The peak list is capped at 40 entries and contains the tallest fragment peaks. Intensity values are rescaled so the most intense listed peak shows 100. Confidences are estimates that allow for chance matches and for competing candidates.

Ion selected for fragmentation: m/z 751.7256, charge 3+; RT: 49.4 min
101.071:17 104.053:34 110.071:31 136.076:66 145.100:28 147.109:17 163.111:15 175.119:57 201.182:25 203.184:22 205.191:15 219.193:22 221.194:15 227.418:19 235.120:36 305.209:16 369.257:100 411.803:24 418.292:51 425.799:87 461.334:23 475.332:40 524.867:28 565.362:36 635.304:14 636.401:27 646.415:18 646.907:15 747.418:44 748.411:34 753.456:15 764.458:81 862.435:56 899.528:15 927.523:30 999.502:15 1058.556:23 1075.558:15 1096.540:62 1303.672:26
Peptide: [+304.2054]-IFAQYMVPHNLETTER (99%)
PTMs: an iTRAQ 8-plex tag on the N-terminus | Calculated monoisotopic mass: 2252.1566 Da | Error: -0.7 ppm | Explained intensity: 49% | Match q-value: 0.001 | Protein: PDS5 cohesin associated factor B (PDS5B, A0A452DTN3) | Protein positions: 458-473 | Order taken from the database: N10-L11, E12-E15
Fragment annotation: 101.071 imm. Q; 104.053 imm. M; 110.071 imm. H; 136.076 imm. Y; 175.119 y1; 235.120 internal PH; 418.292 b1; 565.362 b2; 635.304 y5; 636.401 b3; 764.458 b4; 862.435 y7; 899.528 a5; 927.523 b5; 999.502 y8; 1058.556 b6; 1096.540 y9

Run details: Sample origin: Capra hircus. Recorded for this sample: strain: Anhui white goat; material: ovary; itraq mix: prepubertal and pubertal ovaries. The digest was prepared with trypsin. Instrument = Q Exactive HF.